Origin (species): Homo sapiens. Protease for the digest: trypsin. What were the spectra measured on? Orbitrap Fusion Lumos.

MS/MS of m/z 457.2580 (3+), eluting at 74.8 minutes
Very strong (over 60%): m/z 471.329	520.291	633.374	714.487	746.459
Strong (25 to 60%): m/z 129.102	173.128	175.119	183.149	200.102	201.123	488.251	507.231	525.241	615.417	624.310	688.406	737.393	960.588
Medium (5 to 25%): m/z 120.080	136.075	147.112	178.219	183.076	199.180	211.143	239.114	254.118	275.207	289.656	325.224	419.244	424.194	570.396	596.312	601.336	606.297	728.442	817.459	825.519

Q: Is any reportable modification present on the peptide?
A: Modifications to report: none.

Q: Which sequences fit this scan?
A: HTGQTVLLTLMR (99%)

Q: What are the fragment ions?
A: y1 = 175.12, y3 = 419.24, y4 = 520.29, y5 = 633.37, y6 = 746.46, b2 = 239.11, b4 = 424.19, b5 = 525.24, b6 = 624.31, b7 = 737.39, y6-H2O = 728.44, b5-H2O = 507.23, b5-H2O(2+) = 254.12, b6-H2O = 606.30, a6 = 596.31, internal TV-CO = 173.13, internal TV = 201.12

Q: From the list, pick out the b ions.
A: b2, b4, b5, b6 and b7.

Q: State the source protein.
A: Multiple PDZ domain protein (MPDZ, O75970), residues 450 to 461.